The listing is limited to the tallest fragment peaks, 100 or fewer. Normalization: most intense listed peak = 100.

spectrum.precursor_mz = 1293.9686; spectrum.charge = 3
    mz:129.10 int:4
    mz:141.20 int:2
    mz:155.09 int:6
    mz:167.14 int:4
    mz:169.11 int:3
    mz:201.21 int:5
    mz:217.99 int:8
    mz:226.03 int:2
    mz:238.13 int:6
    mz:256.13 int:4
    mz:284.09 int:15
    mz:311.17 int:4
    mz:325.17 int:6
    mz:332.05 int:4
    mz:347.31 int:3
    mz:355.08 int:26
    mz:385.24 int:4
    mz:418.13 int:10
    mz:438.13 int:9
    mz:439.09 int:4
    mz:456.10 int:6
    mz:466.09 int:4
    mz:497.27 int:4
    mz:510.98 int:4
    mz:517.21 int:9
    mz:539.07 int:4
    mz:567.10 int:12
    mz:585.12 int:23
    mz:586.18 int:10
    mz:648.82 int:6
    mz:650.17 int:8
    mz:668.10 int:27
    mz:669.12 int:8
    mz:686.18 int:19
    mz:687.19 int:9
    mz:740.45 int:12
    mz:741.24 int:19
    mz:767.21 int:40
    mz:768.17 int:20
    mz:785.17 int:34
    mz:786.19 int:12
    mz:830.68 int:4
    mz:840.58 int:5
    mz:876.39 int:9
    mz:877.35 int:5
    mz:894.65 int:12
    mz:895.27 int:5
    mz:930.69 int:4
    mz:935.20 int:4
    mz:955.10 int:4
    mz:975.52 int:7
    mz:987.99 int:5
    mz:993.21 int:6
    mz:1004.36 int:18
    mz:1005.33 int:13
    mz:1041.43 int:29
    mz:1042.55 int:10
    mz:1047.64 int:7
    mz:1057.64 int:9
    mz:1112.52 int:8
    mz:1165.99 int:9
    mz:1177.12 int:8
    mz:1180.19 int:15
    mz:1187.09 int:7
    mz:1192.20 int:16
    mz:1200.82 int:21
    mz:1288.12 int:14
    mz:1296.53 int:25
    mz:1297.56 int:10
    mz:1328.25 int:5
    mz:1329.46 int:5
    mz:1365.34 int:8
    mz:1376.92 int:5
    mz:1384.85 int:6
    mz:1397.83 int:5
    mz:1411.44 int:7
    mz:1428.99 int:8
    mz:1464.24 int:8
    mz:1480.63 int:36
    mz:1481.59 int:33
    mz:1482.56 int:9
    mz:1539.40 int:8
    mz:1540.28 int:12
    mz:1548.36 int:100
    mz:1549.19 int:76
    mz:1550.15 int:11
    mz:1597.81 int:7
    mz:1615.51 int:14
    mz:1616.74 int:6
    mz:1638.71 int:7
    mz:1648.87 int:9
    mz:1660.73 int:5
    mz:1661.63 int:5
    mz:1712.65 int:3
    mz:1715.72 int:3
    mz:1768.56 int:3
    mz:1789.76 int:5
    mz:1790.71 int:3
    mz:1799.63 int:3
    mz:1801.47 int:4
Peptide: PGEATETVPAAEQELHQPQVESAPSPSAPAEGAVVAEAK
Reliability: 0.99
Modified residues: none
Molecular formula: C166H263N45O62
Monoisotopic mass: 3878.8810 Da
Mass error: +0.8 ppm
Matched intensity: 58%
Cleavages seen: 18 of 38
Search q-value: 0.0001
Protein's organism: Xenopus laevis
Order not shown by the fragments: P1-G2, P9-A10, E12-H16, Q17-E21, S22-A23, P24-S25, P26-S27, P29-V34, A36-E37, A38-K39
Peak identities: [(1548.36, "y31^2"), (767.21, "b8-H2O"), (1480.63, "y16"), (785.17, "b8"), (1481.59, "y16 M+1"), (1041.43, "y11"), (668.10, "b7-H2O"), (355.08, "b4"), (1296.53, "y14"), (585.12, "b6"), (1200.82, "b23^2"), (768.17, "b8-H2O M+1"), (686.18, "b7"), (741.24, "y16^2"), (284.09, "b3"), (1288.12, "precursor-H2O^3"), (567.10, "b6-H2O"), (786.19, "b8 M+1"), (586.18, "b6 M+1"), (1042.55, "y11 M+1"), (1297.56, "y14 M+1"), (418.13, "y4"), (438.13, "b5-H2O"), (517.21, "y5"), (1428.99, "y28^2"), (669.12, "b7-H2O M+1"), (1112.52, "y12"), (217.99, "y2"), (1464.24, "y29^2"), (1638.71, "y18"), (1597.81, "y32^2"), (456.10, "b5"), (155.09, "b2"), (648.82, "y14^2"), (1789.76, "y36-H2O^2"), (1661.63, "b16 M+1"), (1660.73, "b16"), (1712.65, "y34^2")]

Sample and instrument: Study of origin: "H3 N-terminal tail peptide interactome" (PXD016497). The biological source of the sample is Xenopus laevis. Experimental condition: material: egg extract; extract: biotinylated H3.3 N-terminal tail peptide pull-down, streptavidin beads. Protein cleavage by trypsin. These are HCD spectra acquired on Orbitrap Fusion. Low-resolution MS/MS; allow 0.5 m/z on fragment masses.